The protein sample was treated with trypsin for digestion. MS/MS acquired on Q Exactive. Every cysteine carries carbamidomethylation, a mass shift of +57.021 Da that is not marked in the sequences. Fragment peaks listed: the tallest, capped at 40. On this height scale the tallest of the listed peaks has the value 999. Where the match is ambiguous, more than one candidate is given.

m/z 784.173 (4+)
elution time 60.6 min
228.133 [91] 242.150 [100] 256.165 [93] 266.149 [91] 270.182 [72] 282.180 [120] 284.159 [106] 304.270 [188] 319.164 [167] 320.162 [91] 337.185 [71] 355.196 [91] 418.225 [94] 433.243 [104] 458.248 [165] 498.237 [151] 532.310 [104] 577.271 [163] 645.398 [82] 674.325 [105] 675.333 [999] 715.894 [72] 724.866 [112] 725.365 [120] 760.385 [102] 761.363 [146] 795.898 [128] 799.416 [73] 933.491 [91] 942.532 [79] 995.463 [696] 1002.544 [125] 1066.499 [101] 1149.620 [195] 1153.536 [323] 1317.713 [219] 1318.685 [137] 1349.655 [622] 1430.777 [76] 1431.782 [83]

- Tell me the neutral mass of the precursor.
  The expression (m/z − 1.00728) × 4 evaluates to 3132.663 Da.

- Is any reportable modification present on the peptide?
  No, none to report.

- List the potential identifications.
  LVGYVILEDFPALIAAVPVSAPHSSEPWR
ID confidence: very high, 99%

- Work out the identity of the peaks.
  - 458.248: y3 +PWR
- 674.325: y5 +SE
- 761.363: y6 +S
- 995.463: y8 +PH
- 498.237: y8++
- 1066.499: y9 +A
- 1153.536: y10 +S
- 577.271: y10++
- 1349.655: y12 +PV
- 675.333: y12++
- 724.866: y13++ +V
- 760.385: y14++ +A
- 795.898: y15++ +A
- 270.182: b3 +LVG
- 433.243: b4 +Y
- 532.310: b5 +V
- 645.398: b6 +I
- 1002.544: b9 +LED
- 1149.620: b10 +F
- 1317.713: b12 +PA
- 1430.777: b13 +L
- 242.150: AAV internal
- 256.165: IAA internal
- 266.149: PVS-H2O internal
- 282.180: PAL internal
- 284.159: PVS internal
- 320.162: VGY internal
- 355.196: PVSA internal
- 725.365: y13++ isotope
- 1431.782: b13 isotope

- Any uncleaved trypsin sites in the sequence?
  No, none.

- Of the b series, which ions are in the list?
  b3, b4, b5, b6, b9, b10, b12 and b13.

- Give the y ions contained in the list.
  y3, y5, y6, y8, y9, y10, y12, y13, y14 and y15.

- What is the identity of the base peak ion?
  m/z 675.333 represents y12++, namely the last 12 residues (PVSAPHSSEPWR), charge 2+.